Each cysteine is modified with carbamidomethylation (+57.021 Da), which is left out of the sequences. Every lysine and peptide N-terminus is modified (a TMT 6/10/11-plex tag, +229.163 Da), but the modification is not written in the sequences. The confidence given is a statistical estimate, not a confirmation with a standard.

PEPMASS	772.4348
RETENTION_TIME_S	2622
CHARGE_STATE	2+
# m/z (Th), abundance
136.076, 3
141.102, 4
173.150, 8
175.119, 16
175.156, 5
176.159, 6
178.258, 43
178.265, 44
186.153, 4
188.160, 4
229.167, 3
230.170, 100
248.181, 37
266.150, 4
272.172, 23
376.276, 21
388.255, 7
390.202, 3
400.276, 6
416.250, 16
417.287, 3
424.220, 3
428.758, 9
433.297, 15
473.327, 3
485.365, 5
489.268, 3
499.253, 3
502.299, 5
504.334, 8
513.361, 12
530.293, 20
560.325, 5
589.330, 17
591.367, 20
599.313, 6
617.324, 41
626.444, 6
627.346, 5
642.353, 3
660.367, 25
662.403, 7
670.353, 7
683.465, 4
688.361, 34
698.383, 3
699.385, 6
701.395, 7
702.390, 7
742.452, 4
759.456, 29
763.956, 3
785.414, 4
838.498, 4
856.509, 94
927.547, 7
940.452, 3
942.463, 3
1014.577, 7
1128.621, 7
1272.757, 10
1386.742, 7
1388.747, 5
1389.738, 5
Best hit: WNSAPPASAGK
P(correct): 99%
Monoisotopic mass: 1542.8560 Da; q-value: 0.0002; Species: Cricetulus griseus; Observed mass: 1542.855 Da; Stretches of unproven order: none
Matched peaks: 230.170 = intact tag | 266.150 = internal APP | 376.276 = y1 | 388.255 = a1 | 416.250 = b1 | 424.220 = internal PPASA | 428.758 = y7^2 | 433.297 = y2 | 502.299 = a2 | 504.334 = y3 | 530.293 = b2 | 589.330 = a3 | 591.367 = y4 | 599.313 = b3-H2O | 617.324 = b3 | 660.367 = a4 | 662.403 = y5 | 670.353 = b4-H2O | 688.361 = b4 | 759.456 = y6 | 785.414 = b5 | 838.498 = y7-H2O | 856.509 = y7 | 927.547 = y8 | 1014.577 = y9 | 1128.621 = y10

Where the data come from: This one is from Cricetulus griseus. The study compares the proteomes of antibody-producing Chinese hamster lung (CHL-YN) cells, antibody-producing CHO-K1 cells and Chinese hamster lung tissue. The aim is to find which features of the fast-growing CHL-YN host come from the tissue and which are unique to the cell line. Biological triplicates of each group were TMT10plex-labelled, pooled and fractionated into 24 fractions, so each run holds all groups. Sample conditions: tmt channels: CHO-K1-IgG cells, CHL-YN-IgG cells, lung tissue (triplicates); fraction: 12. Protease used: trypsin. MS2 spectra: HCD, acquired on Orbitrap Fusion Lumos.